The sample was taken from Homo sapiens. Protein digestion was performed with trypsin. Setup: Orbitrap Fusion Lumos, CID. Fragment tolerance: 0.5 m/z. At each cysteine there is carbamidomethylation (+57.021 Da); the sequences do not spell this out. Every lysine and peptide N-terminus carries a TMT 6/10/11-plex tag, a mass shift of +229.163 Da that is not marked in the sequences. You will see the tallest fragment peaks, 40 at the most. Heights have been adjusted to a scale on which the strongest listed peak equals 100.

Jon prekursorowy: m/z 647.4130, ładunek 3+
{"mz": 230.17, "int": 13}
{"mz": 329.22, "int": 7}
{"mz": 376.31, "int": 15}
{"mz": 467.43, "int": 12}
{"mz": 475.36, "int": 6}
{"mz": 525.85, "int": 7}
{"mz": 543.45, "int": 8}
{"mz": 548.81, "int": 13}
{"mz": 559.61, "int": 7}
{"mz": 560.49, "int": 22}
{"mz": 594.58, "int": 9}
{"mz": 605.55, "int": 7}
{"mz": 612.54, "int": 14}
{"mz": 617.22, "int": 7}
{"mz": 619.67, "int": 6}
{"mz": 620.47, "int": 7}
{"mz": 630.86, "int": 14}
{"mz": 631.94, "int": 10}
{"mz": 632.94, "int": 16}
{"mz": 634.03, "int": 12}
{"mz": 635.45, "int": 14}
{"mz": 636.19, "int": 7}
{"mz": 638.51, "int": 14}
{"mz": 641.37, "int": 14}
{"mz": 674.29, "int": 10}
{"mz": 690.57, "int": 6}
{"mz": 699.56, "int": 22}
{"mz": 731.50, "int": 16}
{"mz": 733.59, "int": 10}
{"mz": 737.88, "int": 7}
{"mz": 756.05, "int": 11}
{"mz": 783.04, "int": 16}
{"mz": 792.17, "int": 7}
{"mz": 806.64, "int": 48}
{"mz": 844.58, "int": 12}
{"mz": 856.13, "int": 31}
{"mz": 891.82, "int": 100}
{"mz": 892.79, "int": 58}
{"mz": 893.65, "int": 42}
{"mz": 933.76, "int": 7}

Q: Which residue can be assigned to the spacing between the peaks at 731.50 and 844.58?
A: It works out to 113.08, which fits leucine or isoleucine (L/I) (residue mass 113.08).

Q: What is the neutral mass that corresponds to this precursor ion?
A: 1939.217 Da; that is (m/z − 1.00728) times 3.

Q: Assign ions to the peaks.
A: y1 = 376.31; y2 = 733.59; y4 = 933.76; y4²⁺ = 467.43; y5²⁺ = 548.81; y6²⁺ = 605.55; y8²⁺ = 699.56; y9²⁺ = 756.05; y10²⁺ = 806.64; b1 = 329.22; b3 = 543.45; b5 = 731.50; b6 = 844.58; b10²⁺ = 783.04; y8-H2O²⁺ = 690.57

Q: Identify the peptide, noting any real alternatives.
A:
1. VTIMGIYSIKK (confidence 99%)

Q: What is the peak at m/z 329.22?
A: The peak at m/z 329.22 belongs to b1, i.e. the first residue (V), charge 1+.

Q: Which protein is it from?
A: DNA replication licensing factor MCM5 (MCM5, P33992), residues 263 to 273.

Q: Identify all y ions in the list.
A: y1, y2, y4, y5, y6, y8, y9 and y10.

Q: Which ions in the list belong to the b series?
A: b1, b3, b5, b6 and b10.